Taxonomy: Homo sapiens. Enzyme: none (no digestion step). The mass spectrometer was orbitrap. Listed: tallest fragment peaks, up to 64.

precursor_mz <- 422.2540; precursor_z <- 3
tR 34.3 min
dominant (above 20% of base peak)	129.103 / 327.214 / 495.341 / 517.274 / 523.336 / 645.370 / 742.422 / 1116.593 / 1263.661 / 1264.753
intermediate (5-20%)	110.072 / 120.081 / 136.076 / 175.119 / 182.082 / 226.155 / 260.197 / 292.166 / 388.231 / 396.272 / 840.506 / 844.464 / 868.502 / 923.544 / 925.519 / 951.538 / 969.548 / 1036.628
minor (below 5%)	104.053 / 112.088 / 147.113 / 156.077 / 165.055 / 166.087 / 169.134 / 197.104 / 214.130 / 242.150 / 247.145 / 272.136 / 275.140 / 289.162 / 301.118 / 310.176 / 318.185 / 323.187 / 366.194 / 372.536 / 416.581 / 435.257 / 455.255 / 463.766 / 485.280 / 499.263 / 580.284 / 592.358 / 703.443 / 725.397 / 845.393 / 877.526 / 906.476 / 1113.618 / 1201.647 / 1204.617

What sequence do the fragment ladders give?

The precursor ion (m/z 422.2540, charge 3+) has a neutral mass of 1263.740 Da.

y series, reading in from the C-terminus, initial value water plus a proton (19.018):
y1 175.119: +156.101 = R
y2 289.162: +114.043 = N
y3 388.231: +99.069 = V
y4 517.274: +129.043 = E
y5 645.370: +128.096 = K
y6 742.422: +97.052 = P
What is left from the last y ion to MH+: 522.33 = a gap, left open

The b ions, taken from the N-terminus, build up from a proton (1.007):
b2 214.130: +213.123 = a gap, perhaps G + R, or N + V
b3 327.214: +113.084 = L/I
b5 523.336: +196.122 = a gap, perhaps P + V
b ion 877.526: +354.190 = a gap, left open
Remainder from the last b ion to MH+ minus water: 369.21 = a gap, left open

What the steps support is [213.123]L[196.122]PKEVNR; they leave the rest open. L stands for leucine or isoleucine, which have the same mass.

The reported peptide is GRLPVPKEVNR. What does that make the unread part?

213.123 = GR (calculated 213.123)
196.122 = PV (calculated 196.121)
The whole peptide comes to 1263.741 Da, against 1263.740 measured.

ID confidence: almost certain, 99%
Identified fragments:
ion	m/z
imm R-NH3	112.088
y1	175.119
b2-NH3	197.104
b2	214.130
y2-NH3	272.136
y2	289.162
y5++	323.187
b3	327.214
y3	388.231
precursor-NH3+++	416.581
a5	495.341
y4-H2O	499.263
y4	517.274
b5	523.336
y5	645.370
y6-NH3	725.397
y6	742.422
b8	877.526
precursor	1264.753